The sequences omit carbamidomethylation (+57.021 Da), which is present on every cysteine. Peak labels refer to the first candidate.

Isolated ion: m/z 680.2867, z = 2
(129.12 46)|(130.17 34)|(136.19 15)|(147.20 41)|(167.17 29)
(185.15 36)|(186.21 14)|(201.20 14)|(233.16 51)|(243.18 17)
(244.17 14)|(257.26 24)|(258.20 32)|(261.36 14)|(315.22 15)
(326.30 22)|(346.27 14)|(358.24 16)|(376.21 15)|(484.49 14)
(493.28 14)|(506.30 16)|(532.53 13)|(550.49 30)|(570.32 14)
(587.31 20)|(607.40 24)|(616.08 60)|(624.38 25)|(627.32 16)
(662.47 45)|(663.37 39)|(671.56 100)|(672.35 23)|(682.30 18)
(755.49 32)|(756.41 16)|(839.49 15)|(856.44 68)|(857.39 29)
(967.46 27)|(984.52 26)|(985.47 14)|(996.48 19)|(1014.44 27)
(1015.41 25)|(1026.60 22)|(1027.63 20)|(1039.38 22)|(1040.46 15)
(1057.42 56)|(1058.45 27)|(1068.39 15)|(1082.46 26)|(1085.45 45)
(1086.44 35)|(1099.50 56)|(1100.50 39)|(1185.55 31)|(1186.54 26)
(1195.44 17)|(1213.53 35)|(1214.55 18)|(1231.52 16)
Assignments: none
Putative peptide: unidentified
Neutral mass: 1358.559 Da

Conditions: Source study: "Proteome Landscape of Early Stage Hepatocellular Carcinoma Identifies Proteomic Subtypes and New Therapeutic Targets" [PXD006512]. Biological source: Homo sapiens. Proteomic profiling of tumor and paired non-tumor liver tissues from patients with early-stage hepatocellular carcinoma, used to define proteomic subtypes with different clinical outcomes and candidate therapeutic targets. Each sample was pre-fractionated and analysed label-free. Cleavage enzyme: trypsin. Acquisition: HCD on Orbitrap Fusion. The fragment scans are low resolution (about ±0.5 m/z).